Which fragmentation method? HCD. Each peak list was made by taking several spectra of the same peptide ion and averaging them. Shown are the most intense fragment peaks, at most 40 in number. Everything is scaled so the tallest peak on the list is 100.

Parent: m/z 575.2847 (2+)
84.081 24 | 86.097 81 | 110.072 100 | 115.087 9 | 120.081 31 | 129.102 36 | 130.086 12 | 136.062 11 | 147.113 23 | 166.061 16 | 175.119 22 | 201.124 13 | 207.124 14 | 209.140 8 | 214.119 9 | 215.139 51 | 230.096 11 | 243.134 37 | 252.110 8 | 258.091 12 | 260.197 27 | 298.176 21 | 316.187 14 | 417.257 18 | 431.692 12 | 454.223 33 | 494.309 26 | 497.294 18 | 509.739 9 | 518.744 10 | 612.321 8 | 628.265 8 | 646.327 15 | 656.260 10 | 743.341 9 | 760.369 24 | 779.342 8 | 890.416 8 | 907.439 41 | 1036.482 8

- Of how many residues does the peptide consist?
  The peptide has 9 residues.

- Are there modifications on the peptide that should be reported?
  Yes. The peptide carries the following: carbamidomethylation on C2.

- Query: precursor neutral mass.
  Using (m/z − 1.00728) × 2, the mass is 1148.555 Da.

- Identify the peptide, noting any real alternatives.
  1) PC[Carbamidomethyl]NFHPHLK	high

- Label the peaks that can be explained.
  imm. K-17	84.081
imm. L/I	86.097
imm. H	110.072
imm. F	120.081
y1-18	129.102
y1-17	130.086
y1	147.113
a2	230.096
b2	258.091
y2	260.197
y5^2	316.187
y4	494.309
a5	628.265
b5	656.260
Apparently also in the isolation window: LEFNNDNRK [z=2] - b2 243.134, y3 417.257, y5 646.327, y6 760.369, y7 907.439, y8 1036.482